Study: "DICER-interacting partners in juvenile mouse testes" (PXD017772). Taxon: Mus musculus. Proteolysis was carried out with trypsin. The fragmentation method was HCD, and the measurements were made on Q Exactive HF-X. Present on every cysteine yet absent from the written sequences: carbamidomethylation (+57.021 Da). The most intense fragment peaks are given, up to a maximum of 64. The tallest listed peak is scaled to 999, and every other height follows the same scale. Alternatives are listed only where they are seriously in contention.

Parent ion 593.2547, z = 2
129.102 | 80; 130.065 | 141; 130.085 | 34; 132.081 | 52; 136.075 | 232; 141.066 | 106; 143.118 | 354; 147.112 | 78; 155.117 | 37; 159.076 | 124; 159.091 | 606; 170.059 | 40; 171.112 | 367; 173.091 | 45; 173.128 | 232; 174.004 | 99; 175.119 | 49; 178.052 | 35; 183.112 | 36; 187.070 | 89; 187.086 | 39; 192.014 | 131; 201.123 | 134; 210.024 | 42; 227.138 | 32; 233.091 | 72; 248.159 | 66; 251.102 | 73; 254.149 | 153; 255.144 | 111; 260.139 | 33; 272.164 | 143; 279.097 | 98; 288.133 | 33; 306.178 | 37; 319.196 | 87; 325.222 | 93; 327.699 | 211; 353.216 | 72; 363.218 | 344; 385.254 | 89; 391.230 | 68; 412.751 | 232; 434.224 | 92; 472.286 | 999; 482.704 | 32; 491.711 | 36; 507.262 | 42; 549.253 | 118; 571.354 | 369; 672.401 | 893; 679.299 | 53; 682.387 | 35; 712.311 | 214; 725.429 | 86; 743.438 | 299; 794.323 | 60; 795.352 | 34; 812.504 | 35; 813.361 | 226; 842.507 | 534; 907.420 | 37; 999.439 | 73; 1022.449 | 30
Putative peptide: YDLDGDASMAK (0.90)
Mods: none
Chemical formula: C49H76N12O20S
Calculated monoisotopic mass: 1184.5020 Da
Matched intensity: 10%
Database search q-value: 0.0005
Protein's organism: Mus musculus
Order not fixed by the main ion series: G5-D6, A7-A10
Identified fragments: 129.102 y1-H2O, 130.085 y1-NH3, 136.075 immonium Y, 147.112 y1, 201.123 y2-NH3, 251.102 a2, 279.097 b2, 507.262 y5, 679.299 y7, 794.323 y8, 907.420 y9, 1022.449 y10